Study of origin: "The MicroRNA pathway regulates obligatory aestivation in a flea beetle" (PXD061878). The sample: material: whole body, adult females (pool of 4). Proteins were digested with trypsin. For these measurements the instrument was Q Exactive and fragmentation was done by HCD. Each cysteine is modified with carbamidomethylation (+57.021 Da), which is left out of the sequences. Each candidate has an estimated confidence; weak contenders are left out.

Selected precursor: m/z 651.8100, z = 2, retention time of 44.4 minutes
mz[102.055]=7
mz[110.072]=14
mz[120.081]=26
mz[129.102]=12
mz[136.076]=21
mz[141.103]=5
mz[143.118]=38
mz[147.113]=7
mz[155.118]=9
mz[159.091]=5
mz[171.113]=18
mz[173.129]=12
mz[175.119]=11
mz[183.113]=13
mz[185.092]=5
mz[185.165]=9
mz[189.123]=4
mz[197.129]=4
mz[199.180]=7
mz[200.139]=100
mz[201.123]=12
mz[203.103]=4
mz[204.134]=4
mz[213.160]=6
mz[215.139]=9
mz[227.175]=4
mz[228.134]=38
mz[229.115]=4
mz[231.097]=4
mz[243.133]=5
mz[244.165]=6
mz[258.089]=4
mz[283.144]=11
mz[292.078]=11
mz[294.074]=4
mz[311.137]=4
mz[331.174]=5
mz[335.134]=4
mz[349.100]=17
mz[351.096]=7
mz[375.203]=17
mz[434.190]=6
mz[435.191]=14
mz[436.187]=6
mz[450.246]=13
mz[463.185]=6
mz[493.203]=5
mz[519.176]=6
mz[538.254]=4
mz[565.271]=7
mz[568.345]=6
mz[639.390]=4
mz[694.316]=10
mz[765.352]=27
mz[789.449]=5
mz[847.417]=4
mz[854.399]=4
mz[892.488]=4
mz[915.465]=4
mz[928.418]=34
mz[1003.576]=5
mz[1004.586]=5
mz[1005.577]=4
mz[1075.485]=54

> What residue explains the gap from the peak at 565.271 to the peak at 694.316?
With a residue mass of 129.043, glutamate (E) matches the gap of 129.045.

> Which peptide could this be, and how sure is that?
NIFYAEDQFR - 99%

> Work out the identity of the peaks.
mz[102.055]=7 E immonium
mz[110.072]=14 n/a
mz[120.081]=26 F immonium
mz[129.102]=12 n/a
mz[136.076]=21 Y immonium
mz[141.103]=5 n/a
mz[143.118]=38 n/a
mz[147.113]=7 n/a
mz[155.118]=9 n/a
mz[159.091]=5 n/a
mz[171.113]=18 n/a
mz[173.129]=12 n/a
mz[175.119]=11 y(1)
mz[183.113]=13 n/a
mz[185.092]=5 n/a
mz[185.165]=9 n/a
mz[189.123]=4 n/a
mz[197.129]=4 n/a
mz[199.180]=7 n/a
mz[200.139]=100 a(2)
mz[201.123]=12 n/a
mz[203.103]=4 n/a
mz[204.134]=4 n/a
mz[213.160]=6 n/a
mz[215.139]=9 n/a
mz[227.175]=4 n/a
mz[228.134]=38 b(2)
mz[229.115]=4 n/a
mz[231.097]=4 n/a
mz[243.133]=5 n/a
mz[244.165]=6 n/a
mz[258.089]=4 n/a
mz[283.144]=11 FY-CO internal
mz[292.078]=11 n/a
mz[294.074]=4 n/a
mz[311.137]=4 FY internal
mz[331.174]=5 n/a
mz[335.134]=4 n/a
mz[349.100]=17 n/a
mz[351.096]=7 n/a
mz[375.203]=17 b(3)
mz[434.190]=6 n/a
mz[435.191]=14 n/a
mz[436.187]=6 n/a
mz[450.246]=13 y(3)
mz[463.185]=6 n/a
mz[493.203]=5 n/a
mz[519.176]=6 n/a
mz[538.254]=4 n/a
mz[565.271]=7 y(4)
mz[568.345]=6 n/a
mz[639.390]=4 n/a
mz[694.316]=10 y(5)
mz[765.352]=27 y(6)
mz[789.449]=5 n/a
mz[847.417]=4 n/a
mz[854.399]=4 n/a
mz[892.488]=4 n/a
mz[915.465]=4 n/a
mz[928.418]=34 y(7)
mz[1003.576]=5 n/a
mz[1004.586]=5 n/a
mz[1005.577]=4 n/a
mz[1075.485]=54 y(8)